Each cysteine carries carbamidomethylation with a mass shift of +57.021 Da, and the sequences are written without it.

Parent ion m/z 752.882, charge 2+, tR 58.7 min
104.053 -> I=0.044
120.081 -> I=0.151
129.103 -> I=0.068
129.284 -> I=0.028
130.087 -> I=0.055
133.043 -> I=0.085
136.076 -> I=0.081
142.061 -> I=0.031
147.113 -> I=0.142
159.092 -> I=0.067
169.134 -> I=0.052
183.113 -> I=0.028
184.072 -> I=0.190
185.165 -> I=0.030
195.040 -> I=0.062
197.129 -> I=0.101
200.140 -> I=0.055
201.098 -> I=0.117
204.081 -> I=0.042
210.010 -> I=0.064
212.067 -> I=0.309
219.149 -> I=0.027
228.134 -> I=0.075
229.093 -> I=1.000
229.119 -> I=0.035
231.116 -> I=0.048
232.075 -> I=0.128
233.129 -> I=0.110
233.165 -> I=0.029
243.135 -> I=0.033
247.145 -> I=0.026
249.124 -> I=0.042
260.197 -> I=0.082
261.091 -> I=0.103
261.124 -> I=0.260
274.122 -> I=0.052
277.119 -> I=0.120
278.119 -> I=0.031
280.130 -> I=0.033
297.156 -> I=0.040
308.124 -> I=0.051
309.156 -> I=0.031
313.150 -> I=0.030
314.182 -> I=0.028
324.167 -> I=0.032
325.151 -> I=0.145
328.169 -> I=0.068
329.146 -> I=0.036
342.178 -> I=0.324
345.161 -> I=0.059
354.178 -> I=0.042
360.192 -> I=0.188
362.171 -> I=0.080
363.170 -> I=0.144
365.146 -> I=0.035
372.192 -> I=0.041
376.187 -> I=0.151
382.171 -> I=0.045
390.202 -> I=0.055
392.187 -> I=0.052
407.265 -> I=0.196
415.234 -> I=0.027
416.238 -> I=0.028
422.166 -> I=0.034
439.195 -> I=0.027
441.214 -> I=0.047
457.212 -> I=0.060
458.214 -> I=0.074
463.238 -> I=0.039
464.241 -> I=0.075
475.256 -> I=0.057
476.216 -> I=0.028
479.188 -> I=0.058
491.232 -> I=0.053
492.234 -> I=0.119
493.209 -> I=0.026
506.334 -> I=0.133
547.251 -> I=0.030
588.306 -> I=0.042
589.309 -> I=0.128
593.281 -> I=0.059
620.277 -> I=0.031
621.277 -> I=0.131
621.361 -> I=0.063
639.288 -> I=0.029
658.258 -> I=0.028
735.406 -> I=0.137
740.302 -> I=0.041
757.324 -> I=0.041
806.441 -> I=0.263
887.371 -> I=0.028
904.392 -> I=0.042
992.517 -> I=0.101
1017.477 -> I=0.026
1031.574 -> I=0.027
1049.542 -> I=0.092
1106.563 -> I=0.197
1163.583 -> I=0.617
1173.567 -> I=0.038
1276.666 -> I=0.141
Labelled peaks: b2 229.093, y11 1163.583, b3 342.178, b2-NH3 212.067, y7 806.441, y10 1106.563, y3 407.265, imm. F 120.081, b3-NH3 325.151, y1 147.113, y12 1276.666, y6 735.406, y4 506.334, a2 201.098, y8 992.517, y9 1049.542, y2 260.197, internal-DVF 362.171, internal-NL 228.134, y1-H2O 129.103, imm. W 159.092, y5 621.361, internal-DVFI 475.256, internal-NL-CO 200.140, y1-NH3 130.087, b4-NH3 382.171, internal-NDV 329.146, b3-H2O 324.167, a3 314.182, internal-NDVF 476.216, b5-NH3 439.195, internal-VF-CO 219.149, internal-VF 247.145
Match: NNLGGGWANDVFIK 99%
Mods: none; Monoisotopic mass: 1503.7470 Da; Intensity explained: 54%; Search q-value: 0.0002; Observed mass: 1503.749 Da; Order not fixed by the main ion series: none

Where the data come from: Sample origin: Actinia fragacea. Recorded for this sample: extract: SDT buffer protein extract, trypsin digest. Enzyme: trypsin. Instrument and fragmentation method: Q Exactive HF, HCD.